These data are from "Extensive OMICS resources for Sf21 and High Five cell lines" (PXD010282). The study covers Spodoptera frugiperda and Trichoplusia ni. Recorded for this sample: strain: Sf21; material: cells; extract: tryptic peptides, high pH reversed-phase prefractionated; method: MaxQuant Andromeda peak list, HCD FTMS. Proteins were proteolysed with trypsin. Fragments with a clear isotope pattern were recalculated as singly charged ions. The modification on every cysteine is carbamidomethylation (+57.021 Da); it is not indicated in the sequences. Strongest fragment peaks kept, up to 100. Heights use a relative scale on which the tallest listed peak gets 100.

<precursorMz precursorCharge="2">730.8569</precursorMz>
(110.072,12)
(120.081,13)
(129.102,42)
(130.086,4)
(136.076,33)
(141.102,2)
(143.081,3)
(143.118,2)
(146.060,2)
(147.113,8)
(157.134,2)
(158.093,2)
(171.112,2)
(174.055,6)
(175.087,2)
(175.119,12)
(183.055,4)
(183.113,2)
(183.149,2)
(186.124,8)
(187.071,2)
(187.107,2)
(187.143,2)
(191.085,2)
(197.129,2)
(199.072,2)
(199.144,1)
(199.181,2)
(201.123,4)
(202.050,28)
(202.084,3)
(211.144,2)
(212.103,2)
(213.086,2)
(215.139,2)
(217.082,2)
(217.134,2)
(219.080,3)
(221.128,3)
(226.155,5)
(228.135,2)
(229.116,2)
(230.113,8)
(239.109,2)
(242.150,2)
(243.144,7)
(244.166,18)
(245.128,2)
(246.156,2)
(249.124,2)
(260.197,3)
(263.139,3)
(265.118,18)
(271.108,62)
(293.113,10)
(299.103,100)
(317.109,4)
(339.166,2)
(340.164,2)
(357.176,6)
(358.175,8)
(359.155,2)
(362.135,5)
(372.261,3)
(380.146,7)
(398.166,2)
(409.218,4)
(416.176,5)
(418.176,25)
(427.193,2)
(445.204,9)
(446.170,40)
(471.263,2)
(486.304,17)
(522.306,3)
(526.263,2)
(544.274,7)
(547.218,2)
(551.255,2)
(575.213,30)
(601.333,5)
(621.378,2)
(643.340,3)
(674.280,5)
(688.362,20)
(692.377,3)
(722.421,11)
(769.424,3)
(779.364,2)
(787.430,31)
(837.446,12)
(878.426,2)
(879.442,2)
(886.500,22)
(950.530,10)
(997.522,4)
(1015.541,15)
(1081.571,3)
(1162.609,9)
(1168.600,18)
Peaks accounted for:
| m/z | ion |
|---|---|
| 175.119 | y1 +R |
| 246.156 | y2 +A |
| 409.218 | y3 +Y |
| 522.306 | y4 +L |
| 621.378 | y5 +V |
| 722.421 | y6 +T |
| 837.446 | y7 +D |
| 950.530 | y8 +L |
| 1081.571 | y9 +M |
| 1168.600 | y10 +S |
| 293.113 | b2 +YE |
| 380.146 | b3 +S |
| 158.093 | y1-NH3 |
| 362.135 | b3-H2O |
| 265.118 | a2 |
| 136.076 | imm(Y) |
Ranked matches:
  YESMLDTVLYAR	firm, 99%
Modified residues: none | Formula: C65H101N15O21S | Explained intensity: 18% | Measured neutral mass: 1459.699 Da